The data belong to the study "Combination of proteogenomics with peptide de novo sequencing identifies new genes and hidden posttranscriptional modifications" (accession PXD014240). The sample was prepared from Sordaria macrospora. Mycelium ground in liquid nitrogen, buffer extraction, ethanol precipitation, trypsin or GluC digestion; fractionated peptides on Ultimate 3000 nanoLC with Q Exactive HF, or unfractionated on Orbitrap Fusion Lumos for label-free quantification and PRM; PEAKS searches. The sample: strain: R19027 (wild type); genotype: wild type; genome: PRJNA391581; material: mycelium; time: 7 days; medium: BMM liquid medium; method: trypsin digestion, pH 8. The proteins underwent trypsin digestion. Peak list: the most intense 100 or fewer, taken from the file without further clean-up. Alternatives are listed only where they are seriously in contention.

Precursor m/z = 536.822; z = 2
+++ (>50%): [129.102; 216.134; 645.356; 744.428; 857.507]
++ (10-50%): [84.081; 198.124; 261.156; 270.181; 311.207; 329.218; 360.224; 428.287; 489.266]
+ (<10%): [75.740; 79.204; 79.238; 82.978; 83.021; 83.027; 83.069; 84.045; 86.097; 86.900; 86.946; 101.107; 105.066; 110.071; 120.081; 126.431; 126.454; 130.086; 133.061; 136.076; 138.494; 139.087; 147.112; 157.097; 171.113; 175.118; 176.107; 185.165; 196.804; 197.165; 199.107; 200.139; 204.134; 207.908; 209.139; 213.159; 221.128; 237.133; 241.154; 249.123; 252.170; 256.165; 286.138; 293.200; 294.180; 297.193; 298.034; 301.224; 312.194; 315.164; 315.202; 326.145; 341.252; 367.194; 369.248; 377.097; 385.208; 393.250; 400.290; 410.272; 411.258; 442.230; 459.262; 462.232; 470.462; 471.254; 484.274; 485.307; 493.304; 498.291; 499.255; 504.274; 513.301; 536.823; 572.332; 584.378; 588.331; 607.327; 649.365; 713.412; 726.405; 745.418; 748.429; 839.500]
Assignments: 147.11 (y1), 204.13 (y2), 261.16 (y3), 360.22 (y4), 489.27 (y5), 588.33 (y6), 645.36 (y7), 744.43 (y8), 857.51 (y9), 493.30 (y10²⁺), 216.13 (b2), 329.22 (b3), 428.29 (b4), 485.31 (b5), 584.38 (b6), 713.41 (b7), 129.10 (y1-H2O), 130.09 (y1-NH3), 471.25 (y5-H2O), 839.50 (y9-H2O), 198.12 (b2-H2O), 199.11 (b2-NH3), 311.21 (b3-H2O), 312.19 (b3-NH3), 410.27 (b4-H2O), 411.26 (b4-NH3), 301.22 (a3), 400.29 (a4), 536.82 (precursor²⁺), 157.10 (int(VG)), 185.17 (int(LV-CO)), 213.16 (int(LV)), 256.17 (int(VGV)), 270.18 (int(LVG)), 286.14 (int(GVE)), 341.25 (int(KLV)), 369.25 (int(LVGV)), 385.21 (int(VGVE)), 84.05 (Imm-E-H2O), 84.08 (Imm-K-NH3), 86.10 (Imm-L/I), 101.11 (Imm-K)
Call: SKLVGVEVGGK - 99%
Chemical formula: C47H85N13O15
Calculated mass: 1071.6288 Da
Intensity explained: 86%
Cleavages seen: 10 of 10
Protein's organism: Sordaria macrospora
Observed mass: 1071.629 Da
Order taken from the database: none